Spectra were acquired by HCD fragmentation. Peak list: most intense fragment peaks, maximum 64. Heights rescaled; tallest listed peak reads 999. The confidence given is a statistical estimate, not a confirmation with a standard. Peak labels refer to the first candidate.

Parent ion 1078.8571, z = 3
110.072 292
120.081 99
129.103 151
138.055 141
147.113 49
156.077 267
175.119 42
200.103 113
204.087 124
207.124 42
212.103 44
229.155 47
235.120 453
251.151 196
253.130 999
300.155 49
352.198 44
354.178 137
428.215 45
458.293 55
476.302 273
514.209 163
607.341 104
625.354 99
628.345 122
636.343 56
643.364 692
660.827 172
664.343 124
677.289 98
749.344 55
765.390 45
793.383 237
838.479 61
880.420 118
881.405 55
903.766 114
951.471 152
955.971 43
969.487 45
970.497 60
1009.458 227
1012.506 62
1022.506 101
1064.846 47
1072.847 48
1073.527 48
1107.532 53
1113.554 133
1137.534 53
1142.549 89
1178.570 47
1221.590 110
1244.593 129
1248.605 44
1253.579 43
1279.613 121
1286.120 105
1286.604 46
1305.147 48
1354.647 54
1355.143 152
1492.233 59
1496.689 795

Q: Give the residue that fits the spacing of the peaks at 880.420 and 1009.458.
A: The spacing of 129.038 matches glutamate (E), whose residue mass is 129.043.

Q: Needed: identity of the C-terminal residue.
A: H (histidine).

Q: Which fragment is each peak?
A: immonium H at 110.072, immonium F at 120.081, y1 at 156.077, b3 at 200.103, int(PN) at 212.103, y2-H2O at 235.120, y2 at 253.130, int(ALD) at 300.155, y3 at 354.178, b5 at 428.215, y4 at 514.209, a7 at 636.343, b7 at 664.343, a8 at 765.390, b8 at 793.383, b9 at 880.420, y8 at 951.471, b10 at 1009.458, y9 at 1022.506, p-H2O 3+ at 1072.847, y20 2+ at 1113.554, y10 at 1137.534, b22 2+ at 1142.549, y22 2+ at 1221.590, y11-NH3 at 1248.605, b12 at 1253.579, y23 2+ at 1286.120, y24 2+ at 1354.647, y24 2+ 13C at 1355.143

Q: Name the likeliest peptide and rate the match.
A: GAALDVHESEPFSFSQGPLKDAPNLIC[Carbamidomethyl]TPH - 99%

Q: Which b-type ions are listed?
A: b3, b5, b7, b8, b9, b10, b12 and b22.

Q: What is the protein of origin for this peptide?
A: C-terminal-binding protein 1 (CTBP1, Q13363), residues 286 to 315.